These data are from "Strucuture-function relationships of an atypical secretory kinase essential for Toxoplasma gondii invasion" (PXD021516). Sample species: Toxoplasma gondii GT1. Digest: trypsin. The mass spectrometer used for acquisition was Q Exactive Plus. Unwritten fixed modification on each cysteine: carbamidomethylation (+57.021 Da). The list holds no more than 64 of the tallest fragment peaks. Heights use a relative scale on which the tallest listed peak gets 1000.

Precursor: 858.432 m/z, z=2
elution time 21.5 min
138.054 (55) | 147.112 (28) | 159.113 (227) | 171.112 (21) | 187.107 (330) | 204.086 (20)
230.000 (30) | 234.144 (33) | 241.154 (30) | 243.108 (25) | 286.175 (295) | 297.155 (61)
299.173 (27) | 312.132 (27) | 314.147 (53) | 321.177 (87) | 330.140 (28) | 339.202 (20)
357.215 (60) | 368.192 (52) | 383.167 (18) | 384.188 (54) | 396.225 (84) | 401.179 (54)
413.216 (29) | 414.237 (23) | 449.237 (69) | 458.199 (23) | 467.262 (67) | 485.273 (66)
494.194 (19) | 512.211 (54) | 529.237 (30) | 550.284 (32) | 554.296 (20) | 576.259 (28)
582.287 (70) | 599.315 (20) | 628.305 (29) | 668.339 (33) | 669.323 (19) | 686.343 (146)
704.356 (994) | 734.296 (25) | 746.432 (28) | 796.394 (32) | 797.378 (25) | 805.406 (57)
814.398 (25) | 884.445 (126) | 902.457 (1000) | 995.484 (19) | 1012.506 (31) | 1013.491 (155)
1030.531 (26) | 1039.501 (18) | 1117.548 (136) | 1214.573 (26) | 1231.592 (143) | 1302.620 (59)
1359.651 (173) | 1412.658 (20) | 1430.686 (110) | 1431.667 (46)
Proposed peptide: SVVAGANSQPTPGTQSSK
Chance of being right: 99%
Modified residues: none; Molecular formula: C70H118N22O28; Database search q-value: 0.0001; Residues the ladder does not order: S1-V2, P12-G13
Peaks accounted for:
* 147.112 = y1
* 159.113 = a2
* 171.112 = internal VA
* 187.107 = b2
* 234.144 = y2
* 243.108 = internal GAN
* 286.175 = b3
* 299.173 = internal VAGA
* 312.132 = internal NSQ-H2O
* 314.147 = internal AGAN
* 321.177 = y3
* 330.140 = internal NSQ
* 339.202 = b4-H2O
* 357.215 = b4
* 384.188 = internal PGTQ
* 396.225 = b5-H2O
* 401.179 = internal ANSQ
* 414.237 = b5
* 449.237 = y4
* 467.262 = b6-H2O
* 485.273 = b6
* 550.284 = y5
* 582.287 = b7-NH3
* 599.315 = b7
* 668.339 = b8-H2O
* 669.323 = b8-NH3
* 686.343 = b8
* 704.356 = y7
* 796.394 = b9-H2O
* 797.378 = b9-NH3
* 805.406 = y8
* 814.398 = b9
* 884.445 = y9-H2O
* 902.457 = y9
* 995.484 = b11-NH3
* 1012.506 = b11
* 1013.491 = y10-NH3
* 1117.548 = y11
* 1214.573 = y12-NH3
* 1231.592 = y12
* 1302.620 = y13
* 1359.651 = y14
* 1412.658 = y15-H2O
* 1430.686 = y15